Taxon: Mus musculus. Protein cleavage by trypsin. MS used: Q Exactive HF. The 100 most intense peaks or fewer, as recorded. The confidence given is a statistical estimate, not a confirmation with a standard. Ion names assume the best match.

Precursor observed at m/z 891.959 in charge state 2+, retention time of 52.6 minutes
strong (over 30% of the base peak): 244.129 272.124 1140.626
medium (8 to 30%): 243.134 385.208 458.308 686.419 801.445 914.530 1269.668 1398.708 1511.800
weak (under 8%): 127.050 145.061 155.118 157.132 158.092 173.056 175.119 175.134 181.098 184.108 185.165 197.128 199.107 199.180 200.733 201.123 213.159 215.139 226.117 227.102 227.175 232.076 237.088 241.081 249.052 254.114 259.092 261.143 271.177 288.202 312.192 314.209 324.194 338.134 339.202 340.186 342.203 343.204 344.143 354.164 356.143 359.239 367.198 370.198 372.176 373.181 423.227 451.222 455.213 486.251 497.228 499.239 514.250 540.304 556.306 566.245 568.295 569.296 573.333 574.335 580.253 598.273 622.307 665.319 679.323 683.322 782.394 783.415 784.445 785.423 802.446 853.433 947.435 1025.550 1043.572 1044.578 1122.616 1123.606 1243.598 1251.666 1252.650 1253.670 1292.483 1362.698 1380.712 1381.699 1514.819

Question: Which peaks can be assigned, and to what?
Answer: y1 +R = 175.119 | y2 +L = 288.202 | y3 +A = 359.239 | y4 +V = 458.308 | y5 +D = 573.333 | y6 +L = 686.419 | y7 +D = 801.445 | y8 +I = 914.530 | y9 +E = 1043.572 | y10 +P = 1140.626 | y11 +E = 1269.668 | y12 +E = 1398.708 | y13 +L = 1511.800 | b1 +[Carbamidomethyl]-D = 173.056 | b2 +V = 272.124 | b3 +L = 385.208 | b4 +E = 514.250 | y1-NH3 = 158.092 | y2-NH3 = 271.177 | y5-NH3 = 556.306 | y10-H2O = 1122.616 | y10-NH3 = 1123.606 | y11-H2O = 1251.666 | y11-NH3 = 1252.650 | b2-H2O = 254.114 | b3-H2O = 367.198 | a1 = 145.061 | a2 = 244.129 | internal-VL-CO = 185.165 | internal-EP-CO = 199.107 | internal-VL = 213.159 | internal-LE-CO = 215.139 | internal-EP = 227.102 | internal-EE-H2O = 241.081 | internal-LE = 243.134 | internal-EE = 259.092 | internal-VLE-H2O = 324.194 | internal-EEP-H2O = 338.134 | internal-PEI = 340.186 | internal-VLE = 342.203 | internal-DLD = 344.143 | internal-LEE-H2O = 354.164 | internal-EEP = 356.143 | internal-LEE = 372.176 | internal-PEID = 455.213 | internal-PEIDL = 568.295 | internal-PEIDLD = 683.322 | internal-VLE 13C = 343.204 | internal-LEE 13C = 373.181 | internal-PEIDL 13C = 569.296 | y5 13C = 574.335 | y7 13C = 802.446 | y9 13C = 1044.578

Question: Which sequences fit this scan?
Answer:
- [Carbamidomethyl]-DVLEEPEIDLDVALR (confidence 0.85)

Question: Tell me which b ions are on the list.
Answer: b1, b2, b3 and b4.

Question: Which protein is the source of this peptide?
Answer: Titin (Ttn, A2ASS6), residues 29053 to 29067.